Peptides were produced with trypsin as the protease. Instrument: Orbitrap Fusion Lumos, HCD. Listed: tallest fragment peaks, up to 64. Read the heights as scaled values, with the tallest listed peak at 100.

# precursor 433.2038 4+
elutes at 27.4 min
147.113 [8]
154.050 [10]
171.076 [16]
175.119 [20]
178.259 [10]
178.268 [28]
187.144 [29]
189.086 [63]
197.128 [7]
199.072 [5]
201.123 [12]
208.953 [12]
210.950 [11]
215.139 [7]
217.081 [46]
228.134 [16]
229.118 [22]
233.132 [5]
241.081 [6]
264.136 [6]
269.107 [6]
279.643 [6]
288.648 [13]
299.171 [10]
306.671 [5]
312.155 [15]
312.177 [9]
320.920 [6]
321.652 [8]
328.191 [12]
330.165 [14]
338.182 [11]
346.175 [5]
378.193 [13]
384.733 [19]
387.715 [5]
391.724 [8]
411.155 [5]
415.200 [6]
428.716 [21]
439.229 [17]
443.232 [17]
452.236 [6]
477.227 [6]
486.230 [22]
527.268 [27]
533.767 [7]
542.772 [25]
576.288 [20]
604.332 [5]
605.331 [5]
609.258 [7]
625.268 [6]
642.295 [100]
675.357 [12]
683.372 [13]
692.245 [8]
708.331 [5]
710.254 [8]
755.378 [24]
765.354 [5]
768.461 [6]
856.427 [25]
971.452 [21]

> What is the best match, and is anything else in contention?
EEMHSNVEVVHTYR (prob. 99%)

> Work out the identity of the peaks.
ion	m/z
y1	175.119
y2	338.182
y3	439.229
y4	576.288
y4²⁺	288.648
y5	675.357
y6²⁺	387.715
y7²⁺	452.236
y4-H2O²⁺	279.643
y7-H2O²⁺	443.232
b2-H2O	241.081
b6-H2O	710.254

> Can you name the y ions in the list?
y1, y2, y3, y4, y5, y6 and y7.

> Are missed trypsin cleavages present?
Missed sites: 0.